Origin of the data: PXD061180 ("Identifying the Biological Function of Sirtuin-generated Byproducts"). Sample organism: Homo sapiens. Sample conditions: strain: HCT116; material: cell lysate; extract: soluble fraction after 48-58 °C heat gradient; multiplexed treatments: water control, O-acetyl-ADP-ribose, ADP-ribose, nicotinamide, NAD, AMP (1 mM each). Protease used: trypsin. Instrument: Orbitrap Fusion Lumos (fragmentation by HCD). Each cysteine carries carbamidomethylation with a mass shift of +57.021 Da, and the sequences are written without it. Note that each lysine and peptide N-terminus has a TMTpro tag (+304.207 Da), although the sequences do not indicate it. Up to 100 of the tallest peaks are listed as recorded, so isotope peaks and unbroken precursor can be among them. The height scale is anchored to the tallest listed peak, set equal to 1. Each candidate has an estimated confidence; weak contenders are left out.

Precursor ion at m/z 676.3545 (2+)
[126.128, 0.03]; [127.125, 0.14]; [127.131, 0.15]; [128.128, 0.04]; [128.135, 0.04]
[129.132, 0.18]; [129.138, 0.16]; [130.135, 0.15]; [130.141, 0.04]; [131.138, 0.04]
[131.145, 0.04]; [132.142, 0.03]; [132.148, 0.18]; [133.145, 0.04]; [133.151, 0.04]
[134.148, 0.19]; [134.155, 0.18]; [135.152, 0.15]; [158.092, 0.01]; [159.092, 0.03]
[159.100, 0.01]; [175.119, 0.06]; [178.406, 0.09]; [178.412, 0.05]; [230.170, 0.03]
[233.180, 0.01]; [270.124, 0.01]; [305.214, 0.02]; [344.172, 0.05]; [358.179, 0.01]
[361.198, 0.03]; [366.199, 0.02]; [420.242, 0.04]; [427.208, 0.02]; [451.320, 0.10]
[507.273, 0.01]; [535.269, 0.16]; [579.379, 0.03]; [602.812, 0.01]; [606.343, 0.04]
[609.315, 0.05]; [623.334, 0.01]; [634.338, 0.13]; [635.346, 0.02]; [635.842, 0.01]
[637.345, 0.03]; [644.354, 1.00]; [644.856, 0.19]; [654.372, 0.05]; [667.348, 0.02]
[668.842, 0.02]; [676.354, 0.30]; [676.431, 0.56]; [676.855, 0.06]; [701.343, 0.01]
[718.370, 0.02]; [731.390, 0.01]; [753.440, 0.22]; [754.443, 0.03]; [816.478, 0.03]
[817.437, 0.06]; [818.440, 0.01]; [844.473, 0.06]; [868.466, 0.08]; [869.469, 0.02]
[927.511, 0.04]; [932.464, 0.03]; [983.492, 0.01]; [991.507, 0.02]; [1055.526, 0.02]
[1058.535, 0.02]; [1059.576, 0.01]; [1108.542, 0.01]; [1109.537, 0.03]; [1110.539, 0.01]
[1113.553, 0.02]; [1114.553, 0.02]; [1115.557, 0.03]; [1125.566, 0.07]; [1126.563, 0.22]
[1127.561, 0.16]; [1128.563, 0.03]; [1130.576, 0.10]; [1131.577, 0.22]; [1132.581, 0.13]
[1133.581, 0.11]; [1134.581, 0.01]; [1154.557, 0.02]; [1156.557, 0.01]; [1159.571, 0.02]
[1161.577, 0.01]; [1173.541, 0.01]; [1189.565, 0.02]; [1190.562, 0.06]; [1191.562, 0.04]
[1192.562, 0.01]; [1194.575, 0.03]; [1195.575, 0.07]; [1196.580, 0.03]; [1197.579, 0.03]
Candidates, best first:
1. DDVPLM[Oxidation]WR: 0.99
Modifications: oxidation on M6
Error: +1.3 ppm
Explained intensity: 64%
Backbone bonds with an ion: 7 of 7
From protein: Bifunctional 3'-phosphoadenosine 5'-phosphosulfate synthase 1 (PAPSS1, O43252)
Species: Homo sapiens
Fragment assignments: 644.354 p-CH4SO^2, 676.354 p^2, 753.440 y6-CH4SO, 134.148 reporter, 644.856 p-CH4SO^2 isotope, 132.148 reporter, 129.132 reporter, 134.155 reporter, 129.138 reporter, 535.269 b2, 130.135 reporter, 127.131 reporter, 135.152 reporter, 127.125 reporter, 634.338 b3, 868.466 y7-CH4SO, 676.855 p^2 isotope, 817.437 y6, 175.119 y1, 844.473 b5, 654.372 y5-CH4SO, 344.172 y2-NH3, 606.343 a3, 128.135 reporter, 420.242 b1, 133.151 reporter, 128.128 reporter, 131.145 reporter, 133.145 reporter, 927.511 b6-CH4SO, 131.138 reporter, 130.141 reporter, 126.128 reporter, 754.443 y6-CH4SO isotope, 361.198 y2, 932.464 y7, 132.142 reporter, 816.478 a5, 159.092 immonium W, 635.346 b3 isotope, 991.507 b6, 718.370 y5, 667.348 p-H2O^2, 1159.571 b7-H2O, 305.214 whole tag, 869.469 y7-CH4SO isotope, 358.179 internal PLM[Oxidation], 507.273 a2, 731.390 b4, 701.343 y5-NH3, 158.092 y1-NH3, 818.440 y6 isotope